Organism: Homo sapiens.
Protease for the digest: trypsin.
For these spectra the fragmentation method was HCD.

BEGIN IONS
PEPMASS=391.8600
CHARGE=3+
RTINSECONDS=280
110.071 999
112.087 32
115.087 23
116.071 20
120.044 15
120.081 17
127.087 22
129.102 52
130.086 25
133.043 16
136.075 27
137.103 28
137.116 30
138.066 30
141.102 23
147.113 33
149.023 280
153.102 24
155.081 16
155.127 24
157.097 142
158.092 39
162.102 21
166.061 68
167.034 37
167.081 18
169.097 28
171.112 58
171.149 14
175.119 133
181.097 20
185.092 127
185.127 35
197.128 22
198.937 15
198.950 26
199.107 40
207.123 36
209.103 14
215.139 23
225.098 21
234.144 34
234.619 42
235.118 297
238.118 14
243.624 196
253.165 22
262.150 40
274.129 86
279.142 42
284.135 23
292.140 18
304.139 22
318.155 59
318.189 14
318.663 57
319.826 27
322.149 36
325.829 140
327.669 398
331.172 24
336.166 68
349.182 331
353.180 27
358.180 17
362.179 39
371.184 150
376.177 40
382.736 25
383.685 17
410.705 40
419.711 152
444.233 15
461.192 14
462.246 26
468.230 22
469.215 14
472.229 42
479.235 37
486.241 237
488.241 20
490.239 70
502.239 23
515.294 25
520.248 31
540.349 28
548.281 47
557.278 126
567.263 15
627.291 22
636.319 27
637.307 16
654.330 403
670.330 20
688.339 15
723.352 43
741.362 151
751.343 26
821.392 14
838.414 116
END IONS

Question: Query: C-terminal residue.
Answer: Arginine, written R.

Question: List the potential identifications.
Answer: TPHPSPAHSSR (90%)

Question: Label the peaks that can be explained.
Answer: imm H 110.071, imm R-NH3 112.087, internal-PA-CO 141.102, internal-PS-CO 157.097, y1-NH3 158.092, internal-PS-H2O 167.081, internal-PA 169.097, a2 171.112, y1 175.119, b2-H2O 181.097, internal-PS 185.092, b2 199.107, internal-PH-CO 207.123, internal-AH 209.103, internal-HS 225.098, y4-H2O++ 234.619, internal-PH 235.118, y4++ 243.624, y2 262.150, y5++ 279.142, internal-HPS-H2O 304.139, b3-H2O 318.155, y6-H2O++ 318.663, internal-HPS 322.149, y9+++ 325.829, y6++ 327.669, y3-H2O 331.172, b3 336.166, y3 349.182, internal-PSPA 353.180, y10+++ 358.180, y7-H2O++ 362.179, y7++ 371.184, y8-H2O++ 410.705, y8++ 419.711, y4-H2O 468.230, y4-NH3 469.215, y9-H2O++ 479.235, y4 486.241, y9++ 488.241, internal-PSPAH 490.239, b5-H2O 502.239, b5 520.248, y5 557.278, y6-H2O 636.319, y6-NH3 637.307, y6 654.330, b7-H2O 670.330, b7 688.339, y7-H2O 723.352, y7 741.362, y8-NH3 821.392, y8 838.414